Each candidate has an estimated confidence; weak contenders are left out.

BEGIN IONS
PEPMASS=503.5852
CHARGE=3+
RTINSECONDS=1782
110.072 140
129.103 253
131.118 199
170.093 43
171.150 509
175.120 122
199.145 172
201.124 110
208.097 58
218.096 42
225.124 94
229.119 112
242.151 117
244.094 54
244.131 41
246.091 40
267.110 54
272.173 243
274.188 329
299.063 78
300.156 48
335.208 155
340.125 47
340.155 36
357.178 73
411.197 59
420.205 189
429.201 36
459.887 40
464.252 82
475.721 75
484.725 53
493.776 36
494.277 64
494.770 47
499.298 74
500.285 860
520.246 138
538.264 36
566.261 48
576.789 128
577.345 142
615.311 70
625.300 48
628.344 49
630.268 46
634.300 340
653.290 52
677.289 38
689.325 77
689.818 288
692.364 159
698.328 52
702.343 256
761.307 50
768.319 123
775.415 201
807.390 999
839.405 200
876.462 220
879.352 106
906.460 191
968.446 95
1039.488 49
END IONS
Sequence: LQDLAEHSDPEVR 99%
Formula: C63H101N19O24; Monoisotopic mass: 1507.7267 Da; Error: +4.7 ppm; Intensity explained: 48%; Bonds covered: 11 of 12; From protein: Armadillo repeat-containing X-linked protein 5 (ARMCX5, Q6P1M9); Stretches of unproven order: P10-E11
What each peak is:
| m/z | ion |
|---|---|
| 110.072 | Imm-H |
| 175.120 | y1 |
| 201.124 | int DL-28 |
| 225.124 | b2-17 |
| 229.119 | int DL |
| 242.151 | b2 |
| 244.094 | int QD |
| 267.110 | int EH |
| 274.188 | y2 |
| 300.156 | int DLA |
| 340.125 | int HSD |
| 340.155 | b3-17 |
| 357.178 | b3 |
| 411.197 | y7-18^2 |
| 420.205 | y7^2 |
| 429.201 | int DLAE |
| 475.721 | y8-18^2 |
| 484.725 | y8^2 |
| 500.285 | y4 |
| 520.246 | y9^2 |
| 576.789 | y10^2 |
| 615.311 | y5 |
| 625.300 | y11-18^2 |
| 634.300 | y11^2 |
| 689.325 | y12-18^2 |
| 689.818 | y12-17^2 |
| 698.328 | y12^2 |
| 702.343 | y6 |
| 839.405 | y7 |
| 968.446 | y8 |
| 1039.488 | y9 |

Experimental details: The sample material stems from Homo sapiens. The enzyme used for digestion was trypsin. Fragmentation = HCD.